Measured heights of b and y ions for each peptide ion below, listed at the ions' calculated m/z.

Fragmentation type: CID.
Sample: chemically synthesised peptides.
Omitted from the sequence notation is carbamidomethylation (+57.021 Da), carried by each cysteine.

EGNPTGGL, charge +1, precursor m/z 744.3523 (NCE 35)
347.193 5 y4
398.167 6 b4
444.245 100 y5
499.215 12 b5
556.236 19 b6
558.288 12 y6
613.258 32 b7

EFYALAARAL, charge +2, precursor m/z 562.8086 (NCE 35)
203.139 14 y2
277.118 7 b2
359.240 31 y3
424.753 9 y8^2
430.277 79 y4
440.182 8 b3
461.743 23 b8^2
497.261 52 b9^2
498.287 4 y9^2
501.314 100 y5
511.219 12 b4
614.398 36 y6
624.303 28 b5
685.436 18 y7
695.340 32 b6
766.377 15 b7
848.499 17 y8
922.478 34 b8
993.515 20 b9

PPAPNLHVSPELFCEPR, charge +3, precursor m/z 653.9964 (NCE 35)
266.150 2 b3
272.172 23 y2
354.660 3 y5^2
363.203 2 b4
364.198 44 b7^2
401.214 4 y3
411.202 2 y6^2
413.732 26 b8^2
457.248 83 b9^2
475.724 2 y7^2
477.246 3 b5
505.775 7 b10^2
524.250 100 y8^2
561.245 24 y4
567.766 24 y9^2
570.296 27 b11^2
590.330 22 b6
617.300 9 y10^2
626.838 35 b12^2
685.830 5 y11^2
700.372 11 b13^2
708.313 29 y5
727.389 30 b7
742.372 2 y12^2
780.387 7 b14^2
799.393 8 y13^2
821.397 22 y6
826.457 26 b8
844.909 47 b15^2
847.920 7 y14^2
883.438 7 y15^2
893.435 3 b16^2
913.489 47 b9
931.965 26 y16^2
950.440 8 y7
1047.493 53 y8
1134.525 30 y9
1139.584 1 b11
1233.593 5 y10
1252.668 2 b12

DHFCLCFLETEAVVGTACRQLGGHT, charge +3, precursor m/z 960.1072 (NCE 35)
371.167 4 y4
400.162 13 b3
484.251 2 y5
550.767 1 y10^2
560.192 7 b4
579.278 4 y11^2
611.755 2 b9^2
612.310 1 y6
628.812 3 y12^2
662.278 2 b10^2
673.276 9 b5
678.346 2 y13^2
713.865 2 y14^2
726.800 2 b11^2
762.318 8 b12^2
768.411 4 y7
778.386 2 y15^2
811.853 3 b13^2
828.910 8 y16^2
833.307 8 b6
861.387 4 b14^2
889.897 3 b15^2
893.431 11 y17^2
928.442 14 y8
940.421 7 b16^2
949.973 6 y18^2
980.375 5 b7
999.479 6 y9
1023.507 19 y19^2
1093.459 8 b8
1100.527 9 y10
1103.523 46 y20^2
1134.006 1 b19^2
1157.548 27 y11
1160.065 18 y21^2
1198.035 9 b20^2
1222.502 9 b9
1240.080 73 y22^2
1254.577 23 b21^2
1256.616 16 y12
1283.088 16 b22^2
1311.599 12 b23^2
1313.614 100 y23^2
1323.550 1 b10
1355.685 3 y13
1426.722 3 y14
1452.592 1 b11
1523.629 3 b12
1555.765 1 y15
1622.698 3 b13
1656.812 1 y16
1721.766 2 b14

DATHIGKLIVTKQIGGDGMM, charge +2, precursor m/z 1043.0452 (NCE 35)
425.178 25 b4
453.147 3 y4
510.169 18 y5
538.262 42 b5
567.190 14 y6
568.776 3 y11^2
595.283 13 b6
625.318 1 y12^2
639.382 3 b12^2
680.274 19 y7
681.860 4 y13^2
703.412 10 b13^2
723.378 19 b7
745.907 7 y14^2
759.954 21 b14^2
774.418 4 y15^2
788.464 15 b15^2
808.333 24 y8
816.975 16 b16^2
830.960 5 y16^2
836.462 24 b8
874.489 100 b17^2
899.489 15 y17^2
902.999 16 b18^2
936.428 42 y9
949.547 91 b9
968.520 64 b19^2
985.532 75 y19^2
1048.615 47 b10
1136.544 65 y11
1149.663 39 b11
1249.628 39 y12
1277.758 39 b12
1362.712 30 y13
1405.816 19 b13
1490.807 10 y14
1518.900 53 b14
1547.828 57 y15
1575.922 8 b15
1660.912 11 y16
1797.971 1 y17

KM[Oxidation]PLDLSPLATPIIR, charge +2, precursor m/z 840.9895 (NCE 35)
276.138 13 b2
440.784 4 y8^2
484.300 4 y9^2
486.274 4 b4
498.340 22 y4
540.842 9 y10^2
598.356 4 y11^2
599.388 22 y5
601.301 22 b5
640.850 9 b12^2
654.898 13 y12^2
670.425 9 y6
697.392 9 b13^2
703.424 30 y13^2
714.385 13 b6
753.934 4 b14^2
776.942 39 y14^2
783.509 9 y7
801.417 35 b7
880.561 70 y8
967.594 61 y9
1080.678 57 y10
1082.591 22 b10
1183.639 9 b11
1195.704 39 y11
1405.841 100 y13
1506.860 9 b14
1552.877 4 y14

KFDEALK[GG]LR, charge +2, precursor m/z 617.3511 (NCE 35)
175.119 2 y1
276.171 12 b2
288.203 18 y2
357.735 2 y5^2
391.198 26 b3
422.256 2 y6^2
473.753 4 b7^2
520.240 11 b4
530.341 49 y3
553.304 14 y8^2
591.277 12 b5
643.425 47 y4
704.361 13 b6
714.462 62 y5
843.505 75 y6
946.499 11 b7
958.532 99 y7
1059.583 11 b8
1105.600 100 y8

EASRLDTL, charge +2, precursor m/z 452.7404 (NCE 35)
132.102 20 y1
201.087 7 b2
233.150 100 y2
288.119 2 b3
348.177 20 y3
352.701 7 y6^2
387.193 36 b7^2
388.219 4 y7^2
444.220 69 b4
461.261 7 y4
557.304 7 b5
617.362 4 y5
672.331 22 b6
704.394 22 y6
773.379 27 b7
775.431 2 y7

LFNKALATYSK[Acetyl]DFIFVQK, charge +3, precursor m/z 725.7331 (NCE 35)
261.160 1 b2
275.171 12 y2
317.700 2 y5^2
374.240 22 y3
375.203 7 b3
391.234 2 y6^2
430.255 2 b8^2
503.298 7 b4
511.787 5 b9^2
521.308 100 y4
533.800 9 y8^2
555.303 2 b10^2
574.335 5 b5
577.316 21 y9^2
634.392 33 y5
640.356 14 b11^2
658.848 30 y10^2
687.419 24 b6
697.869 32 b12^2
709.372 23 y11^2
744.890 6 y12^2
758.456 23 b7
771.404 36 b13^2
781.461 25 y6
801.432 4 y13^2
827.946 86 b14^2
836.951 3 y14^2
859.504 22 b8
896.488 44 y7
900.998 4 y15^2
901.480 37 b15^2
951.014 43 b16^2
958.020 14 y16^2
1015.043 67 b17^2
1022.567 14 b9
1031.554 3 y17^2
1066.593 10 y8
1109.599 6 b10
1153.625 14 y9
1316.688 2 y10

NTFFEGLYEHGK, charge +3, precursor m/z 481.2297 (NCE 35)
171.100 2 y3^2
216.098 8 b2
317.153 8 y5^2
341.193 1 y3
363.166 2 b3
373.695 1 y6^2
402.206 6 y7^2
466.727 4 y8^2
470.236 6 y4
540.261 28 y9^2
613.796 100 y10^2
633.299 12 y5
648.288 1 b11^2
664.320 11 y11^2
803.405 1 y7